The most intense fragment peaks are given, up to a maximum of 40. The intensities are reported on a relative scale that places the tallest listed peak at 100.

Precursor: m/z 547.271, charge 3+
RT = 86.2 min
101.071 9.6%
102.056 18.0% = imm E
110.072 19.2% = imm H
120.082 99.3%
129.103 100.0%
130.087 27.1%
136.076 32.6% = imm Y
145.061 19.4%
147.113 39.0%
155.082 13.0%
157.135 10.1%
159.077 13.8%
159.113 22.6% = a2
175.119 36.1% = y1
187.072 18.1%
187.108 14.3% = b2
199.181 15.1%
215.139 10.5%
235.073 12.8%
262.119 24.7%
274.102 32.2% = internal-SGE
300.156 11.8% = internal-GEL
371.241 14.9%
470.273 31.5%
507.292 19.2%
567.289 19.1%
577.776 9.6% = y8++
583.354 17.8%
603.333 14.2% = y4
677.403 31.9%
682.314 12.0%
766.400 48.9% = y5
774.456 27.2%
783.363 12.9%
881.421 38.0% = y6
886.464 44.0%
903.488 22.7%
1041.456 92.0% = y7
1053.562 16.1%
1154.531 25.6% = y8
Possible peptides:
1. VSGELLC(+57.02)DYYHKR: very high, 99%
PTMs: carbamidomethylation on C7; Monoisotopic mass: 1638.7824 Da; Matched intensity: 38%; Cleavages seen: 7 of 12; Order taken from the database: V1-S2, G3-L5, Y10-K12
Probably mixed in: IREALTSDKTANNPGIFNVK (4+, m/z 547.80): 147.113 y1; 470.273 b4; 507.292 y4; 583.354 b5; 677.403 y6; 774.456 y7; 886.464 b8

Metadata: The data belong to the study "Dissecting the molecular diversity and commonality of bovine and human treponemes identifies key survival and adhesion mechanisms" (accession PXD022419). Experimental condition: organism: Treponema sp. T19; material: cell pellet. Cleaved with trypsin. Spectra from Q Exactive.